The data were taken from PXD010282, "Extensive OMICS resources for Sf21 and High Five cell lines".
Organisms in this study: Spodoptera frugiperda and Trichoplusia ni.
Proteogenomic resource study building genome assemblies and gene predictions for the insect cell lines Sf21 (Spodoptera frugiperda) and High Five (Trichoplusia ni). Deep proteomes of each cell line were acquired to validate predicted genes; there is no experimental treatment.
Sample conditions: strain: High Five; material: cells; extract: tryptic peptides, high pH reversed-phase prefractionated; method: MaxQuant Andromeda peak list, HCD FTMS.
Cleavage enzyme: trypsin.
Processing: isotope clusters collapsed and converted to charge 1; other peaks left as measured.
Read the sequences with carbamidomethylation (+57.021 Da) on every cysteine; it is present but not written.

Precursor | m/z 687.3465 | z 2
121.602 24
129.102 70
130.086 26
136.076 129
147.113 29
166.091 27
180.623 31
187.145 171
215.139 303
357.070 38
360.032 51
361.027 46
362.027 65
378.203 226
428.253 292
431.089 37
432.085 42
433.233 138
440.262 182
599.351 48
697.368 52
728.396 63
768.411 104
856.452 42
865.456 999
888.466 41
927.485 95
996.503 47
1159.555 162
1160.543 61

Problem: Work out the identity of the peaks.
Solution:
- 440.262: y4
- 697.368: y7
- 768.411: y8
- 865.456: y9
- 433.233: y9^2+
- 996.503: y10
- 1159.555: y11
- 215.139: b2
- 378.203: b3
- 187.145: a2
- 136.076: immonium Y

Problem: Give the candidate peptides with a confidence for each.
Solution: TLYMPAGAEPPAR
Estimated probability: 99%

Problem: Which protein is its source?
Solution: Protein FAM214A (LOC113504221, A0A7E5WN73, Trichoplusia ni), residues 820 to 832.

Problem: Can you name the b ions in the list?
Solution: b2 and b3.